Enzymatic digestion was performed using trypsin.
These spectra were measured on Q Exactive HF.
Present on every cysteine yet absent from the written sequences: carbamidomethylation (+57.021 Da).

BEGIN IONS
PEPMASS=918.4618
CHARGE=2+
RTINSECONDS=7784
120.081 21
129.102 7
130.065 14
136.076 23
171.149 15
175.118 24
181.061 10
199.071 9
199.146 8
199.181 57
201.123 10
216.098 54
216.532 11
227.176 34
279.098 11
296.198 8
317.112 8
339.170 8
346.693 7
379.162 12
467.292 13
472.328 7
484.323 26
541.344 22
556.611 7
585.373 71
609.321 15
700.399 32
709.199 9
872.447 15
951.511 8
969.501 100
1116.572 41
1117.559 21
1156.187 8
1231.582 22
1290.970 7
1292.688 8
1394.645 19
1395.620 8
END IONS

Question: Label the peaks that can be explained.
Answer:
imm(F) 120.081
imm(Y) 136.076
y1 175.118
a2 199.181
int. LS 201.123
int. SQ 216.098
b2 227.176
int. YD 279.098
b3-H2O 296.198
int. SQY 379.162
y4-NH3 467.292
y4 484.323
y5 585.373
y6 700.399
y8 872.447
y9 969.501
y10 1116.572
y11 1231.582
y12 1394.645

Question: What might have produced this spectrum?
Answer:
1) LLSQYDFPGDDTPVIR	almost certain, 99%

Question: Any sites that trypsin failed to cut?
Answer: It has none.